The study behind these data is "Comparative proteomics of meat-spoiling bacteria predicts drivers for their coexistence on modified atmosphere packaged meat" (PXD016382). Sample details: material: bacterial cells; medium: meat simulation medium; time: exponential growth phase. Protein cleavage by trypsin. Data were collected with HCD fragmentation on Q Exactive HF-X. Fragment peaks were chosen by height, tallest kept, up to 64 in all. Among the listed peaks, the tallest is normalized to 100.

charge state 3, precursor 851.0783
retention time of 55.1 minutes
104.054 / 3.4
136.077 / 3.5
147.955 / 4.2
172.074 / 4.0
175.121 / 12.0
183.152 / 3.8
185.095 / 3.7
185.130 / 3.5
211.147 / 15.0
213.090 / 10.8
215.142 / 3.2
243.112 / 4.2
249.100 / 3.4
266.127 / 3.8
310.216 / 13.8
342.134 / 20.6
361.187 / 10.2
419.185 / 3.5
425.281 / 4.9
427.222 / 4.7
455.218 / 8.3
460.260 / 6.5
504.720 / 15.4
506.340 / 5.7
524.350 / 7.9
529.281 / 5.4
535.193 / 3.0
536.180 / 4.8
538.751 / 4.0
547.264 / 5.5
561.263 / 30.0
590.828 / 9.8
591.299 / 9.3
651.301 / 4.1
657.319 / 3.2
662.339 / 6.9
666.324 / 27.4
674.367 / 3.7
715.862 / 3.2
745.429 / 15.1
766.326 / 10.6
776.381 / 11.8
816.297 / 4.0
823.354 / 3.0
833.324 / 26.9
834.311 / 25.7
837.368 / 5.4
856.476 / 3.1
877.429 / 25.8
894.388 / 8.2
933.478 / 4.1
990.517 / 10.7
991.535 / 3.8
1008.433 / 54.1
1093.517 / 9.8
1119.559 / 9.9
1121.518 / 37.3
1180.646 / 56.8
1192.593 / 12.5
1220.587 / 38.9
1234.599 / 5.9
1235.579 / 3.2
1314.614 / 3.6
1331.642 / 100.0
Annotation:
175.121	y1
361.187	y3
460.260	y4
591.299	y5
662.339	y6
776.381	y7
877.429	y8
990.517	y9
1119.559	y10
1234.599	y11
1331.642	y12
666.324	y12^2
715.862	y13^2
651.301	b5
766.326	b6
837.368	b7
419.185	b7^2
894.388	b8
1008.433	b9
504.720	b9^2
1121.518	b10
561.263	b10^2
1220.587	b11
1314.614	y12-NH3
657.319	y12-H2O^2
1093.517	a10
1192.593	a11
172.074	int(GN)
185.095	int(PD-CO)
213.090	int(PD)
215.142	int(IT)
243.112	int(AGN)
310.216	int(LVP)
342.134	int(PDE)
455.218	int(PDEI)
104.054	immonium M
136.077	immonium Y
Ranked matches: {"AREYMDAGNLVPDEITNAMVADR": "99%"}
Mods: none
Calculated monoisotopic mass: 2550.1843 Da
Explained intensity: 70%
Backbone bonds with an ion: 17 of 22
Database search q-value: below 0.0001
Stretches of unproven order: A1-M5, A21-D22